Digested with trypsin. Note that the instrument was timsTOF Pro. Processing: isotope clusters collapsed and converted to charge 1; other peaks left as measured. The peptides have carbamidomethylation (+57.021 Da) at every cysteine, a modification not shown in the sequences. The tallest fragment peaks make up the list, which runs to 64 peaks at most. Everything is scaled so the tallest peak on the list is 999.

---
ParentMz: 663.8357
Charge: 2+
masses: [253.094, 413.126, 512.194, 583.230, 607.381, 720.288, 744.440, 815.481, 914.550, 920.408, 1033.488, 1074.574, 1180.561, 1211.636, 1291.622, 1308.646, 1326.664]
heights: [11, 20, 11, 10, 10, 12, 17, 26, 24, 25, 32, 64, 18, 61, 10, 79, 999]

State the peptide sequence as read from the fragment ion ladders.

The precursor's neutral mass is 1325.657 Da, given m/z 663.8357 and charge 2+.

Reading from the C-terminal end, the y series starts at water plus a proton (19.018):
y 607.381: +588.363 = a stretch of undetermined residues
y 744.440: +137.059 = H
y 815.481: +71.041 = A
y 914.550: +99.069 = V
y 1074.574: +160.024 = C(+57.02)
y 1211.636: +137.062 = H
Delta mass, final y ion to intact peptide (MH+): 115.03 = D

b series from the N-terminal end, starting value H+ (1.007):
b2 253.094: +252.087 = tentatively D + H, order unknown
b3 413.126: +160.032 = C(+57.02)
b4 512.194: +99.068 = V
b5 583.230: +71.036 = A
b6 720.288: +137.058 = H
b 920.408: +200.120 = tentatively L/I + S, or T + V, order unknown
b 1033.488: +113.080 = L/I
b 1180.561: +147.073 = F
(MH+ - H2O) less the final b ion: 128.09 = K

So far the sequence reads DHCVAH<gap 200.120>LFK, with masses in place of the unread parts. Mass does not tell L from I, so L stands for either.

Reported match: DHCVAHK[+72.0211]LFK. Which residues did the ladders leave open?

Gap 200.120 -> K[+72.0211] (200.116)
Total: 1325.655 Da calculated, 1325.657 Da from the precursor.

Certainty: 0.90
Annotated peaks:
b2 253.09
b3 413.13
b4 512.19
b5 583.23
y4 607.38
b6 720.29
y5 744.44
y6 815.48
y7 914.55
b7 920.41
b8 1033.49
y8 1074.57
b9 1180.56
y9 1211.64
p 1326.66